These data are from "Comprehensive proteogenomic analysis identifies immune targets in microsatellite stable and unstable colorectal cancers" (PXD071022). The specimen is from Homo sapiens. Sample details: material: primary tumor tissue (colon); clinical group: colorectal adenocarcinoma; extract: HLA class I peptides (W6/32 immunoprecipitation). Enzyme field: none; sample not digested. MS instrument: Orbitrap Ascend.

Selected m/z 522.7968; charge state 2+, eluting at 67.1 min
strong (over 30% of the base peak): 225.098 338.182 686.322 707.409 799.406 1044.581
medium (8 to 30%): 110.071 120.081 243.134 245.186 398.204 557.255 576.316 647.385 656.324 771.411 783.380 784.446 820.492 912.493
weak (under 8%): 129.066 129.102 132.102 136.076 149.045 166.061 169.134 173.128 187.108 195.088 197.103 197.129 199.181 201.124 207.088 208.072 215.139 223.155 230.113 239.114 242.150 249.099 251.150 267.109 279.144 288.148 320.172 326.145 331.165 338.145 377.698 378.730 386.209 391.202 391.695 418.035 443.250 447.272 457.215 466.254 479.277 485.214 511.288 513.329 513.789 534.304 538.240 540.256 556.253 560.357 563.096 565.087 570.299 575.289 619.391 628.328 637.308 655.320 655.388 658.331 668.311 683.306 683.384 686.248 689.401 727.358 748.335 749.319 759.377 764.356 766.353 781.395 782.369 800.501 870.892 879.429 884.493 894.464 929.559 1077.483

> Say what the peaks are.
132.102  y1
398.204  y3
511.288  y4
707.409  y6
820.492  y7
479.277  y8++
225.098  b2
338.182  b3
534.304  b5
647.385  b6
784.446  b7
243.134  y2-H2O
689.401  y6-H2O
207.088  b2-H2O
320.172  b3-H2O
197.103  a2
619.391  a6
513.789  p-H2O++
1044.581  p
447.272  internal HLPV
576.316  internal PVIHE
110.071  imm. H

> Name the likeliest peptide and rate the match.
SHLPVIHEL [0.99]
Likely also present: EHAFAVQQL/2 at m/z 521.77, with b2 267.109, b3 338.145, b4 485.214, b5 556.253, b6 655.320, b7 783.380